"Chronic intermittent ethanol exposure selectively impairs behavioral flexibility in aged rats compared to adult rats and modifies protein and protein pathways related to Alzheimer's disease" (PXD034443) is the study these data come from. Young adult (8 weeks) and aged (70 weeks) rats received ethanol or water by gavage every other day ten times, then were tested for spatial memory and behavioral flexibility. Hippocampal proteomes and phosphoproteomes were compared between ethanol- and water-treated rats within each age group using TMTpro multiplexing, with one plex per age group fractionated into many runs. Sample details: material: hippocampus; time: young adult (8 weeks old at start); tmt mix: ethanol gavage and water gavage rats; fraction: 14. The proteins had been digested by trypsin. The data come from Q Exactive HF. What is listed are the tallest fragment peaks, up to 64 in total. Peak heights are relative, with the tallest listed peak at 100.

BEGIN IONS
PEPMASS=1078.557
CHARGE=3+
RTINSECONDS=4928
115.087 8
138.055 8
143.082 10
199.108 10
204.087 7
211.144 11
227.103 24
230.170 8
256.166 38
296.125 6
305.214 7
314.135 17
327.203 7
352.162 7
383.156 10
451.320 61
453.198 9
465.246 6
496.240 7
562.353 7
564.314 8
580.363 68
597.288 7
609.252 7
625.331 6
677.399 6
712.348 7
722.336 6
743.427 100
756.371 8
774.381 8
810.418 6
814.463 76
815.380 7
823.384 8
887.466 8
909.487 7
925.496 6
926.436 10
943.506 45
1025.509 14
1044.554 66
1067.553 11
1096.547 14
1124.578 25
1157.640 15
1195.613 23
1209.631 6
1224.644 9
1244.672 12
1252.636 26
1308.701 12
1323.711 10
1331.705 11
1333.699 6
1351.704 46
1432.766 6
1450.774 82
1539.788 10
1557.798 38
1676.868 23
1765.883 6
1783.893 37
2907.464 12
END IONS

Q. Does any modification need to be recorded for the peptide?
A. Yes, the peptide has a TMTpro tag on K28.

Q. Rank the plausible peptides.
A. AALAGGTTMIIDHVVPEPESSLTEAYEK[TMTpro]
Estimated probability: 0.99

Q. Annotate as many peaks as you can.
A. 743.43 y3 | 1450.77 b15 | 814.46 y4 | 580.36 y2 | 1044.55 y6 | 451.32 y1 | 1351.70 b14 | 943.51 y5 | 256.17 b3 | 1557.80 y11 | 1783.89 y13 | 1252.64 b13 | 227.10 PE internal | 1676.87 b17 | 314.14 PES internal | 1157.64 y7 | 2907.46 y24 | 1244.67 y8 | 1331.71 y9 | 1539.79 y11-18 | 199.11 PE-28 internal | 143.08 b2 | 1323.71 a14 | 453.20 PEPE internal | 1224.64 a13 | 115.09 a2 | 887.47 b10 | 756.37 b9-18 | 774.38 b9 | 562.35 y2-18 | 327.20 b4 | 352.16 DHV internal | 305.21 whole tag | 1765.88 y13-18 | 465.25 IDHV internal | 625.33 b8-18 | 296.13 PES-18 internal | 1432.77 b15-18 | 1333.70 b14-18 | 925.50 y5-18

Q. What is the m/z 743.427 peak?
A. m/z 743.427 is y3: the last 3 residues (YEK), charge 1+.